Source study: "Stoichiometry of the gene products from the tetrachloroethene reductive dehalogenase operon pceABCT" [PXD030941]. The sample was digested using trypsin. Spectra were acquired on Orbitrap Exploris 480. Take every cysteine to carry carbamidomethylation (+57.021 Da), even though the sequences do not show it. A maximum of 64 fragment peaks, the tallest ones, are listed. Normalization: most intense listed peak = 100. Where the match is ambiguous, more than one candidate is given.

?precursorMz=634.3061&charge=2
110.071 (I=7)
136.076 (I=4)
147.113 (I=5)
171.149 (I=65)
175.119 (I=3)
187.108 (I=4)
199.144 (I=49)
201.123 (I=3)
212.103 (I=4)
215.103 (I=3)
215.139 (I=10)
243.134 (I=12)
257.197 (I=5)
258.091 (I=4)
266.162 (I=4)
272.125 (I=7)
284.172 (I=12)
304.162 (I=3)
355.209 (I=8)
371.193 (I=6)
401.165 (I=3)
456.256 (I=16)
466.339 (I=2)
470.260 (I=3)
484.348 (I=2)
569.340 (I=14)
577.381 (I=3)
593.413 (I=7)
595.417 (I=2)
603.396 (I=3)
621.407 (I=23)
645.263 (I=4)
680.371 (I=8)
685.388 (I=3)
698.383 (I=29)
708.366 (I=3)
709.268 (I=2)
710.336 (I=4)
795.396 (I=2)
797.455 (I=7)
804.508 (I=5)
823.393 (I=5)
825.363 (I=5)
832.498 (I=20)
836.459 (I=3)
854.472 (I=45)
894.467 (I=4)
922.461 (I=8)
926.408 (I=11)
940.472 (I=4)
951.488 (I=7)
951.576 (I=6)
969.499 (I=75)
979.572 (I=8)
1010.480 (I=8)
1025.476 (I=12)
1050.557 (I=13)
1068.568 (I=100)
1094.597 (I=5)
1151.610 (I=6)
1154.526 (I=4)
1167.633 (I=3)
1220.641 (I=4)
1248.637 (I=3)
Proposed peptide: IEVTDYDDVAK [probable, 90%]
Modifications: none
Chemical formula: C55H86N12O22
Calculated monoisotopic mass: 1266.5980 Da
Matched intensity: 9%
Bonds covered: 6 of 10
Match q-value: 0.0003
Marked peaks: 147.113 [y1] | 710.336 [y6] | 825.363 [y7] | 926.408 [y8] | 1025.476 [y9] | 1154.526 [y10] | 243.134 [b2] | 201.123 [y2-NH3] | 215.139 [a2] | 136.076 [imm. Y]
Looks chimeric with: VVVDGVEITAHK (2+), giving 199.144 [b2] | 284.172 [y2] | 355.209 [y3] | 456.256 [y4] | 470.260 [b5] | 569.340 [y5] | 698.383 [y6] | 797.455 [y7] | 854.472 [y8] | 969.499 [y9] | 1068.568 [y10] | 1167.633 [y11]